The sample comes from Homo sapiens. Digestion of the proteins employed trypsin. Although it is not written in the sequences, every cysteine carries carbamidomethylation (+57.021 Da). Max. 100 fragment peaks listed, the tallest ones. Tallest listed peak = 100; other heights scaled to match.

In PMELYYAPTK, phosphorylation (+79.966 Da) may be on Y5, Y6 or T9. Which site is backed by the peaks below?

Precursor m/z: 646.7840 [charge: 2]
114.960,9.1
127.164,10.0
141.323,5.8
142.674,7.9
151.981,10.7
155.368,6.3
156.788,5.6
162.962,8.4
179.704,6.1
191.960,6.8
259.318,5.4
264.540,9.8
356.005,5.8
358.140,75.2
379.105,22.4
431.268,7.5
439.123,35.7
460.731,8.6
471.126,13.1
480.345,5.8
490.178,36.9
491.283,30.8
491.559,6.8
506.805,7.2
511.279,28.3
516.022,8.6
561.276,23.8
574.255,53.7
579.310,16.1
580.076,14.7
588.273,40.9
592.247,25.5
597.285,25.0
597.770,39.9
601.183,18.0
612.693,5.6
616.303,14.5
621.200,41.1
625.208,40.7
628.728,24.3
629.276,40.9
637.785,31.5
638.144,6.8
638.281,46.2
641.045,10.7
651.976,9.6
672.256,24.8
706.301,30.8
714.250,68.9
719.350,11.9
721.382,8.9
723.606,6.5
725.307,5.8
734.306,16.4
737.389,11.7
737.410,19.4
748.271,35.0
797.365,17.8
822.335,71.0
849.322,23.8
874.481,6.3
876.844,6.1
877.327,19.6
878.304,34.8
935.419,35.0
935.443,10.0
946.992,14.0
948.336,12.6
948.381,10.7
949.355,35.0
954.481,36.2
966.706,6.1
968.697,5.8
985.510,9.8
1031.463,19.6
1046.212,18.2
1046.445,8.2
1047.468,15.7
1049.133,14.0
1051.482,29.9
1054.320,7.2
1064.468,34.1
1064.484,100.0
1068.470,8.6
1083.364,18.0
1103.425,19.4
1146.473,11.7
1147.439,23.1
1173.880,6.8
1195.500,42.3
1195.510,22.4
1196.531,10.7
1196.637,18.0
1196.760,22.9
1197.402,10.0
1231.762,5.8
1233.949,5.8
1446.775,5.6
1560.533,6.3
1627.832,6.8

PMELY[Phospho]YAPTK, modified at Y5. The ion evidence from y5 at 579.310 and b5 at 714.250 matches a modified Y5 and not a modification on Y6. The signal assigned to y5 at 579.310, b5 at 714.250 and b6 at 877.327 is compatible with Y5 and not with T9.

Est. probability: 99%
Fragment matches:
579.310  y5
822.335  y6
935.419  y7
1064.468  y8
1195.510  y9
358.140  b3
714.250  b5
877.327  b6
948.336  b7
1146.473  b9
1046.445  y8-H2O
849.322  a6
637.785  p-H2O^2+
638.281  p-NH3^2+